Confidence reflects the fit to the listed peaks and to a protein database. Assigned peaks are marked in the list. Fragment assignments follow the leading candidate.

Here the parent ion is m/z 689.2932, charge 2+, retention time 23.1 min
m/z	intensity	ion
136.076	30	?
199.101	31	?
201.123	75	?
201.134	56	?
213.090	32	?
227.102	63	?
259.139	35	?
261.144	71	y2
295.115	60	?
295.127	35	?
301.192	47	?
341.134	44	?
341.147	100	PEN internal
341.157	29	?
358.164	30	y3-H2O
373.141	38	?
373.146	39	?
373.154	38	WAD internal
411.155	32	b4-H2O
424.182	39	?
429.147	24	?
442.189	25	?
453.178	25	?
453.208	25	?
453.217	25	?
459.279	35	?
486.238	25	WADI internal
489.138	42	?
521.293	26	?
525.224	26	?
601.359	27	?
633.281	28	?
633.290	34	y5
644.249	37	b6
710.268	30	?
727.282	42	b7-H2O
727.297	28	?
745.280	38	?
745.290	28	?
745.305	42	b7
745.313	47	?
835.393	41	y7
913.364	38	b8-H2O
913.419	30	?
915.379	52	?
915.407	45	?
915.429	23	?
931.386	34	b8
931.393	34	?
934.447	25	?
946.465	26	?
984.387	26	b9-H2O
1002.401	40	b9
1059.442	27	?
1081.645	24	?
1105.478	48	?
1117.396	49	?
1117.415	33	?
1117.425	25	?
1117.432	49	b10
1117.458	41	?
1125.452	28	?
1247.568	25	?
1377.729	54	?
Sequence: SDPENTTWADIE (0.99)
Mass error: -1.0 ppm; Matched intensity: 28%; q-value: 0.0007; Order not fixed by the main ion series: S1-N5, I11-E12

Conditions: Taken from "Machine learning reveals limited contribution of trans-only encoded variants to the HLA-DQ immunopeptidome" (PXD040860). The analysed material came from Homo sapiens. Was there a digestion step? No, the peptides were measured without protease treatment. The mass spectrometer used for acquisition was TripleTOF 5600.